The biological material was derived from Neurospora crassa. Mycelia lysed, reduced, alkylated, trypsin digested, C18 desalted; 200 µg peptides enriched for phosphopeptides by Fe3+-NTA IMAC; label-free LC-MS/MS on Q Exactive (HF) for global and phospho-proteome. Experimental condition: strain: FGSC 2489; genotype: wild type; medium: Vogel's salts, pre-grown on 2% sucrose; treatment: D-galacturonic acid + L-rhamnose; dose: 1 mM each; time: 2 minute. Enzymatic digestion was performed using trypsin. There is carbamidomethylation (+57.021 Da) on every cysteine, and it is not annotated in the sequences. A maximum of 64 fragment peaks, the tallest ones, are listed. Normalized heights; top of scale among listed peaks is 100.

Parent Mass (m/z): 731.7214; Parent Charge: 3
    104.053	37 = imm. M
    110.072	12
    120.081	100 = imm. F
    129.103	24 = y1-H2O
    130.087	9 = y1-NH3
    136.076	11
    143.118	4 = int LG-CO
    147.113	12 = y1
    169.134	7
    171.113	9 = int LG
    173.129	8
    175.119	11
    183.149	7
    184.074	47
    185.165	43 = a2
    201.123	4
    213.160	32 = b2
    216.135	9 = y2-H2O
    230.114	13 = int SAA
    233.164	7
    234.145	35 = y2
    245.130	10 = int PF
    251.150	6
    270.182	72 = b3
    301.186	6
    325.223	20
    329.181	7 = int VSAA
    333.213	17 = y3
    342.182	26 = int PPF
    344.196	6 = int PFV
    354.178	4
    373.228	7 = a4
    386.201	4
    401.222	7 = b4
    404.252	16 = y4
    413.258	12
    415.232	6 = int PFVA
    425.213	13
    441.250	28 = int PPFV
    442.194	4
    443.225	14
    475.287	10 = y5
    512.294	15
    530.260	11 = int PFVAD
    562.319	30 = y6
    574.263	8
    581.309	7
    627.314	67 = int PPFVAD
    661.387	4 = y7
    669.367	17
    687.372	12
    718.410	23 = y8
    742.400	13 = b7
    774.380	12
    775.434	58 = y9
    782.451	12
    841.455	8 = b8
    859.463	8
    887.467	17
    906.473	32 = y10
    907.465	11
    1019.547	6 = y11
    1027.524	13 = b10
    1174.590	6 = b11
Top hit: VLGMPPFVADFLMGGVSAAVSK
Confidence: 99%
Close rivals: none close
Molecular formula: C101H161N23O27S2; Monoisotopic mass: 2192.1374 Da; Matched intensity: 72%; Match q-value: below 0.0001; Source protein: ADP,ATP carrier protein (aac, P02723); Location: 7-28; Precursor neutral mass: 2192.142 Da; Residues whose order the peaks leave open: V1-L2, P5-F7, A9-D10